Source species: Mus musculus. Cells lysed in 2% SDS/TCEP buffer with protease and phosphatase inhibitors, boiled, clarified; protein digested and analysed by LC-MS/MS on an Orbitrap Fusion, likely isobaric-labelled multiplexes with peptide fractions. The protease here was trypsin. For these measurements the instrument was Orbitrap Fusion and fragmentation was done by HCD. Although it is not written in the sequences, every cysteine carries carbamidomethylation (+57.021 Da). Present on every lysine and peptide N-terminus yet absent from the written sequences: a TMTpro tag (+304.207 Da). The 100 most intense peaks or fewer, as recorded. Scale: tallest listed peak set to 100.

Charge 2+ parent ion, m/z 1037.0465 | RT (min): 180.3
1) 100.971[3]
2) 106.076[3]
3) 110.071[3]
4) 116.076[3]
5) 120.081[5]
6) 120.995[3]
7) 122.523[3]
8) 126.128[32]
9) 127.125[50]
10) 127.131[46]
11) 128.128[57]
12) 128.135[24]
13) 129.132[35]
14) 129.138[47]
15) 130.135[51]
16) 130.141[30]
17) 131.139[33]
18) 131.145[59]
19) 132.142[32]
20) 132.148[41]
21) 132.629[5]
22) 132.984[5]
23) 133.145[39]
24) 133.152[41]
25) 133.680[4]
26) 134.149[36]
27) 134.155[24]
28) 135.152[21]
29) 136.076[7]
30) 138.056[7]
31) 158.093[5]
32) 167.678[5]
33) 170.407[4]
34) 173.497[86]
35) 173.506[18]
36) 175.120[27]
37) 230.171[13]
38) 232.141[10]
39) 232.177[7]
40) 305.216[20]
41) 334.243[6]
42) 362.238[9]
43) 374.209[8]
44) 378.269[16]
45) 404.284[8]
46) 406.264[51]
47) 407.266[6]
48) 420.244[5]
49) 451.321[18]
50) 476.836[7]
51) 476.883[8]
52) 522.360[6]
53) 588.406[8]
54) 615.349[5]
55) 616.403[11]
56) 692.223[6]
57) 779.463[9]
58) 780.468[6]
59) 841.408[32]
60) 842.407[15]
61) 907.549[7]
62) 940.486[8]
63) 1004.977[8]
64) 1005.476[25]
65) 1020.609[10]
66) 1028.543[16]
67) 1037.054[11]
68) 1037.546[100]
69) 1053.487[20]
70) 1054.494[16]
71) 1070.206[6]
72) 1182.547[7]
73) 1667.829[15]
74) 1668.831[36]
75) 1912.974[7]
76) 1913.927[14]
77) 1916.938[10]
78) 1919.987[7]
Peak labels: y1 +R (175.120) | y7 (841.408) | y9 +PD (1053.487) | y14 (1667.829) | b1 +T (406.264) | b3 +PI (616.403) | b4 +Y (779.463) | b6 +LQ (1020.609) | y1-NH3 (158.093) | a1 (378.269) | a3 (588.406) | precursor-NH3^2 (1028.543) | precursor^2 (1037.054) | internal PIY (374.209) | internal PIYLQ (615.349) | imm(Y) (136.076) | tag ion (305.216) | reporter ion (126.128) | reporter ion (127.125) | reporter ion (127.131) | reporter ion (128.128) | reporter ion (128.135) | reporter ion (129.132) | reporter ion (129.138) | reporter ion (130.135) | reporter ion (130.141) | reporter ion (131.139) | reporter ion (131.145) | reporter ion (132.142) | reporter ion (132.148) | reporter ion (133.145) | reporter ion (133.152) | reporter ion (134.149) | reporter ion (134.155) | reporter ion (135.152) | b1 M+1 (407.266) | b4 M+1 (780.468) | y7 M+1 (842.407) | y9 M+1 (1054.494)
Best candidate: TPIYLQPDTYSSLDR (0.90)
Modifications: only the fixed ones
Elemental formula: C87[13C]7H146N20[15N]2O30
Theoretical neutral mass: 2072.0751 Da
Precursor mass error: +1.6 ppm
Bond coverage: 6 of 14
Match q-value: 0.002
Protein's organism: Mus musculus
Order taken from the database: P2-I3, L5-Q6, P7-D8, T9-D14